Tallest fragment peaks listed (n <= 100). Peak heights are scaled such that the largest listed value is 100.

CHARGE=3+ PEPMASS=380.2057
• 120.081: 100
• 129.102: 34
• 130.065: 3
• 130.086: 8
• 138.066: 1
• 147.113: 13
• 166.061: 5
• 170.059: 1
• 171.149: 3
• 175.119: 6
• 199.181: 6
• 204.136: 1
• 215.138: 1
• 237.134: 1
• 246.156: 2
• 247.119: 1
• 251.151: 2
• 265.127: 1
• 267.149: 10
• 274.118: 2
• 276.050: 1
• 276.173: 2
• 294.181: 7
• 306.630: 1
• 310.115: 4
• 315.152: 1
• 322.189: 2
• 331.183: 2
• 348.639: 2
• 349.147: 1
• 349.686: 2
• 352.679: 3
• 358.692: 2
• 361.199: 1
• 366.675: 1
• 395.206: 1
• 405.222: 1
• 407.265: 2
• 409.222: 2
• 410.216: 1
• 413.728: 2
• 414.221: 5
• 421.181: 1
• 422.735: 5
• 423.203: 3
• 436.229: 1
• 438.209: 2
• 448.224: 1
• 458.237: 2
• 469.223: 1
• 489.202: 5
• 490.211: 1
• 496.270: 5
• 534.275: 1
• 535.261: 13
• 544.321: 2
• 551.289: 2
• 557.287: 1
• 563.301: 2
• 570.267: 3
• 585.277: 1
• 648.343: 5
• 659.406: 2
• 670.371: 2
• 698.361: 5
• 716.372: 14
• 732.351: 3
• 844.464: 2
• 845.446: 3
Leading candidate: FFKGDHLFK (prob. 99%)
Modifications: none; Elemental formula: C57H79N13O12; Matched intensity: 67%; Cleavages seen: 7 of 8; Neutral mass: 1137.595 Da
Peak annotations: imm F at 120.081, y1-18 at 129.102, y6 at 716.372, y1 at 147.113, a2 at 267.149, y1-17 at 130.086, y2 at 294.181, y7^2 at 422.735, y6-18 at 698.361, y8^2 at 496.270, int GDH at 310.115, b6 at 732.351, y4 at 544.321, y3 at 407.265, y6^2 at 358.692, int HL at 251.151, y6-18^2 at 349.686, y7 at 844.464, int KGDH at 438.209, y8^3 at 331.183, y7-18^2 at 413.728, b3-18 at 405.222, b6^2 at 366.675, y3^2 at 204.136

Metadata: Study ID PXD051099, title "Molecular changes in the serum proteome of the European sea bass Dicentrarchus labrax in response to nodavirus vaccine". The sample comes from Dicentrarchus labrax. Experimental condition: material: blood serum. Proteolysis was carried out with trypsin. The data come from Orbitrap Exploris 480.